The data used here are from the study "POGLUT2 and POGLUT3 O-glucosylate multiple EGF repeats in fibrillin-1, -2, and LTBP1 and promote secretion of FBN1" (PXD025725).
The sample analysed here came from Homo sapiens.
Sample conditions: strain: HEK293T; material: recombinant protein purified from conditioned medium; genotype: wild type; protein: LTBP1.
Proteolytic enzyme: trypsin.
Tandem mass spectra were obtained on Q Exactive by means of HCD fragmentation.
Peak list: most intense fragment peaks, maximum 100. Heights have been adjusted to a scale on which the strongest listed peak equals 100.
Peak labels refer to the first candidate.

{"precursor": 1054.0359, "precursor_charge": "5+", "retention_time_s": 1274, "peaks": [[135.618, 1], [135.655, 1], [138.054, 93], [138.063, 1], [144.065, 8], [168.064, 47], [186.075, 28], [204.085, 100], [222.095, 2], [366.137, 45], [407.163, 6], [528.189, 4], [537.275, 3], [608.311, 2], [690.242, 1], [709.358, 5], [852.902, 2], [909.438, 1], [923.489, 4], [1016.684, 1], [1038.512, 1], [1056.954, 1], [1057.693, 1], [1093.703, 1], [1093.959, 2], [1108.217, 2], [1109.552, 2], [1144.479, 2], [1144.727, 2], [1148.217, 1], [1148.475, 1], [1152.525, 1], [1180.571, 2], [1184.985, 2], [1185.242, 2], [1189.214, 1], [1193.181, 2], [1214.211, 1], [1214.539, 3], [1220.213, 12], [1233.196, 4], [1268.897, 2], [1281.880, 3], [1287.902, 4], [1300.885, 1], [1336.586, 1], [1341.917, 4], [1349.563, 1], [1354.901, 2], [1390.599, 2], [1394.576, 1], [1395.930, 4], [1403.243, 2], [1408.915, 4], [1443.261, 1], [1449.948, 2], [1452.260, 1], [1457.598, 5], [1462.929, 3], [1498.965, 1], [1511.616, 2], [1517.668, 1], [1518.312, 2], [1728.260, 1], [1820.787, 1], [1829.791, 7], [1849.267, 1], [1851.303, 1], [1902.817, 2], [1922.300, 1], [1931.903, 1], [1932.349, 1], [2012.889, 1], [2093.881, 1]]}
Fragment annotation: 537.275: y4; 608.311: y5; 709.358: y6; 923.489: y8; 1038.512: y9; 1109.552: y10; 852.902: y16^2+; 909.438: y17^2+; 1820.787: b17-H2O; 138.054: HexNAc fragment oxonium; 144.065: HexNAc fragment oxonium; 168.064: HexNAc-2H2O oxonium; 186.075: HexNAc-H2O oxonium; 204.085: HexNAc oxonium; 366.137: HexHexNAc oxonium; 528.189: Hex2HexNAc oxonium; 1152.525: Y0^3+; 1220.213: Y1^3+; 1268.897: Y1+Fuc^3+; 1287.902: Y2^3+; 1336.586: Y2+Fuc^3+; 1341.917: Y3^3+; 1395.930: Y4^3+; 1449.948: Y5^3+; 1728.260: Y0^2+
Proposed peptide: GSC(+57.02)QNSC(+57.02)EKGNTTTLISENGHAADTLTATNFR with an N-glycan of about 1810 Da, composition not settled, taking the precursor as the M+1 isotope peak (confidence 90%)